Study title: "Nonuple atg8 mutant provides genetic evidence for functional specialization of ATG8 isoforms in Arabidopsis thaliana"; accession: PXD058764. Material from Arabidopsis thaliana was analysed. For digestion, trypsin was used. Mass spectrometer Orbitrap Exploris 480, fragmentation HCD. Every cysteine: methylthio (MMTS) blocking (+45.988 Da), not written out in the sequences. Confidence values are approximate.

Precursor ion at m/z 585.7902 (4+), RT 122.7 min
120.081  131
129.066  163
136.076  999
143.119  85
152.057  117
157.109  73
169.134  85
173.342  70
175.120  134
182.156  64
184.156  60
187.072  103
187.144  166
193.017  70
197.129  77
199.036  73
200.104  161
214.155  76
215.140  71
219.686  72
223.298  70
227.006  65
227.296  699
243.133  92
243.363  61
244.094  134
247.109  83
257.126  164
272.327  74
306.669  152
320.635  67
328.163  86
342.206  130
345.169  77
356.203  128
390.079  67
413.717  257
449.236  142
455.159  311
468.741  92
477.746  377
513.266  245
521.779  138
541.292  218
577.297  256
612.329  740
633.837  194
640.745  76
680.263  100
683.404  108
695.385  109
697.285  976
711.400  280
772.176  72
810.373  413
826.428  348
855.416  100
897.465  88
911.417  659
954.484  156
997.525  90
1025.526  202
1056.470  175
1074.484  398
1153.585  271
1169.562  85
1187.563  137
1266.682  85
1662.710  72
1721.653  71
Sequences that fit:
1. MGRPVAVDAGAQLYTILEMCR | almost certain, 99%
Modifications: only the fixed ones
Molecular formula: C99H166N28O29S4
Intensity explained: 78%
Cleavages seen: 15 of 20
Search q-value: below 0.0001
Precursor neutral mass: 2339.132 Da
Order not shown by the fragments: M1-R3, P4-V5, L17-E18, M19-C20
Identified fragments: 175.120: y1+, 455.159: y3+, 697.285: y5+, 810.373: y6+, 911.417: y7+, 1074.484: y8+, 1187.563: y9+, 345.169: b3+, 541.292: b5+, 612.329: b6+, 306.669: b6++, 711.400: b7+, 356.203: b7++, 826.428: b8+, 413.717: b8++, 897.465: b9+, 449.236: b9++, 954.484: b10+, 477.746: b10++, 1025.526: b11+, 513.266: b11++, 1153.585: b12+, 577.297: b12++, 633.837: b13++, 157.109: y1-H2O+, 680.263: y5-NH3+, 1056.470: y8-H2O+, 1169.562: y9-H2O+, 468.741: b10-H2O++, 683.404: a7+, 997.525: a11+, 129.066: internal AG, 169.134: internal PV-CO, 187.072: internal DA, 187.144: internal TI-CO, 197.129: internal PV, 200.104: internal AQ, 215.140: internal TI, 243.133: internal LE, 244.094: internal DAG, 257.126: internal GAQ, 328.163: internal AGAQ, 136.076: imm(Y)